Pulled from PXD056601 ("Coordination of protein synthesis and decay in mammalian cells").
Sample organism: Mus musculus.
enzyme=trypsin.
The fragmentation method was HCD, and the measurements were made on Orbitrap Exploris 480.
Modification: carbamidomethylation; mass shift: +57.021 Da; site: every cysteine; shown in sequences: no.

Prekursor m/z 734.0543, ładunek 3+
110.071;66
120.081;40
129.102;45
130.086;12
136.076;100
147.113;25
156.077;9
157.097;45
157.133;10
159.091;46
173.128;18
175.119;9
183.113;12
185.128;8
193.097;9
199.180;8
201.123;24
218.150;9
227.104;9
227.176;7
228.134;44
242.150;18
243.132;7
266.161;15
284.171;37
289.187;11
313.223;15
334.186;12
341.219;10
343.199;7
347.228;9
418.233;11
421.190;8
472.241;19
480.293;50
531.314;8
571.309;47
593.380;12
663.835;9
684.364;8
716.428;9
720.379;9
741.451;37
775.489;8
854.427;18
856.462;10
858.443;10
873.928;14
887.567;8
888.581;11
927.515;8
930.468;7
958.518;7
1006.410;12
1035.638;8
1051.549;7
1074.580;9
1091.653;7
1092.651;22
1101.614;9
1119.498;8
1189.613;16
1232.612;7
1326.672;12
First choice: VGALIFCLHDFADPLLEAAK - 99%
Modifications: only the fixed ones; Elemental formula: C102H158N24O28S; Matched intensity: 50%; Bonds covered: 15 of 19; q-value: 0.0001; Protein's organism: Mus musculus
Peaks accounted for: 110.071: imm. H | 129.102: a2 | 157.097: b2 | 228.134: b3 | 120.081: imm. F | 741.451: y7 | 147.113: y1 | 201.123: y2-NH3 | 242.150: int. GAL | 1189.613: y11 | 266.161: y5++ | 313.223: a4 | 873.928: y15++ | 130.086: y1-NH3 | 1326.672: y12 | 289.187: y3 | 418.233: y4 | 341.219: b4 | 157.133: int. AL-CO | 218.150: y2 | 1074.580: y10 | 720.379: y13++ | 663.835: y12++ | 199.180: int. LI-CO | 531.314: y5 | 185.128: int. AL | 421.190: int. IFC | 927.515: y9 | 243.132: int. LE | 227.176: int. LI | 930.468: y16++
Looks chimeric with: DLKDVPEGYSLYLAHEFFDVLPVHK (4+), giving 284.171: y2 | 472.241: b4 | 480.293: y4 | 571.309: b5 | 593.380: y5 | 854.427: b8 | 1101.614: y9